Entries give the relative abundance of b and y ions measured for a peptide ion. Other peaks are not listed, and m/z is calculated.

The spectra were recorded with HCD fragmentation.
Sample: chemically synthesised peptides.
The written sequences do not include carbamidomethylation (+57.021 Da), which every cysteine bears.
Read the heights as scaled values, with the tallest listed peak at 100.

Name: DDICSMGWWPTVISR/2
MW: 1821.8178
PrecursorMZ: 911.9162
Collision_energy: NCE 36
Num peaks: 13
175.119 20 y1
231.061 12 b2
262.151 15 y2
344.145 19 b3
375.235 16 y3
474.303 3 y4
672.404 100 y6
858.483 70 y7
1044.562 23 y8
1101.584 61 y9
1232.625 18 y10
1319.656 22 y11
1479.687 8 y12

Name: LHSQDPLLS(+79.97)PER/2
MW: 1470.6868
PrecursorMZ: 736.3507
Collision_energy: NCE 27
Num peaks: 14
175.119 9 y1
251.150 100 b2
338.182 12 b3
401.214 31 y3
466.241 6 b4
568.213 12 y4
581.268 42 b5
679.809 21 y11++
681.297 6 y5
791.405 5 b7
891.434 47 y7
904.489 6 b8
1006.461 8 y8
1221.551 52 y10

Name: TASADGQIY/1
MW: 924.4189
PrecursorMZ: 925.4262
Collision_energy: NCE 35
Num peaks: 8
173.092 36 b2
182.081 25 y1
260.124 38 b3
295.165 19 y2
331.161 28 b4
446.188 92 b5
631.268 100 b7
744.352 54 b8

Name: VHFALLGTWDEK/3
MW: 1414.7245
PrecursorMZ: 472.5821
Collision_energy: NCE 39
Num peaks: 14
147.113 26 y1
237.135 100 b2
276.155 50 y2
384.203 82 b3
391.182 41 y3
455.240 82 b4
481.253 2 y8++
568.324 45 b5
577.262 29 y4
678.309 10 y5
681.408 4 b6
735.331 33 y6
738.430 3 b7
848.415 4 y7

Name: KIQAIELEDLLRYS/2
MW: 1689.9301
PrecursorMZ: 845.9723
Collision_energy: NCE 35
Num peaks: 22
242.186 30 b2
269.113 7 y2
370.245 39 b3
425.214 36 y3
441.282 34 b4
538.298 25 y4
554.366 27 b5
651.382 98 y5
683.409 14 b6
711.919 16 b12++
766.409 45 y6
793.451 5 b13++
796.493 5 b7
895.452 50 y7
1008.536 70 y8
1040.562 7 b9
1137.579 100 y9
1153.646 5 b10
1250.663 64 y10
1321.700 68 y11
1449.758 34 y12
1562.842 9 y13

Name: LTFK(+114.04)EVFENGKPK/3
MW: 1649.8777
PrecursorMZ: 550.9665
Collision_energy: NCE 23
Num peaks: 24
147.113 9 y1
215.139 50 b2
244.166 9 y2
367.198 3 b5++
410.222 13 y7++
416.732 11 b6++
429.282 9 y4
459.756 5 y8++
490.266 15 b7++
524.277 3 y9++
543.325 17 y5
554.787 13 b8++
604.345 5 b4
645.346 16 y10++
672.367 19 y6
704.367 5 b11++
718.880 100 y11++
733.388 16 b5
752.893 8 b12++
769.404 66 y12++
819.436 13 y7
832.456 36 b6
979.525 10 b7
1108.567 4 b8